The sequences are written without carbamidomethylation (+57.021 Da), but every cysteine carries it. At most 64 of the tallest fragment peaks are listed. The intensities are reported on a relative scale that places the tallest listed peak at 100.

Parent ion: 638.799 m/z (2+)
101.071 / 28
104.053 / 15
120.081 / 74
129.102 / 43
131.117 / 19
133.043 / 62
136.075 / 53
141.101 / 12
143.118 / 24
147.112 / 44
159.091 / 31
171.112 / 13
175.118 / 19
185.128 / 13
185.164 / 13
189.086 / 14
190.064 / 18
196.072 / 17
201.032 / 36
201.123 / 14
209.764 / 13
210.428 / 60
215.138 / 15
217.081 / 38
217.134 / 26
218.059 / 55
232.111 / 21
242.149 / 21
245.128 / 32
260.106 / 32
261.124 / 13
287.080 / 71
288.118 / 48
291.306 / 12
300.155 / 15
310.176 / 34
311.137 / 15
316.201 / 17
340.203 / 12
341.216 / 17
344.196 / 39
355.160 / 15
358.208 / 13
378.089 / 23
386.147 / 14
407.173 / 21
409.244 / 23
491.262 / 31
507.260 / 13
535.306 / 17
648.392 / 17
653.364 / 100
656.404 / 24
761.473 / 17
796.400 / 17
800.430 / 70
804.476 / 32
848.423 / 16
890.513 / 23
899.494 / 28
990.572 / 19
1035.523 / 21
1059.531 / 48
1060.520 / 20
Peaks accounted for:
653.364	y5
120.081	imm. F
800.430	y6
133.043	imm. C(cam)
218.059	b2
136.075	imm. Y
1059.531	y8
147.112	y1
129.102	y1-H2O
344.196	int(VFP)
310.176	y2
491.262	int(VFPF)
899.494	y7
409.244	y3
378.089	b3
407.173	int(CVF)
190.064	a2
507.260	int(PFVY)
Peptide: GCCVFPFVYK [99%]
Monoisotopic mass: 1275.5780 Da | Share of listed intensity explained: 44% | Bonds covered: 7 of 9 | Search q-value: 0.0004 | Measured neutral mass: 1275.583 Da

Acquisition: The sample was prepared from Actinia fragacea. The sample: material: nematocysts; extract: SDT buffer protein extract, trypsin digest. enzyme=trypsin. Data were collected on Q Exactive HF.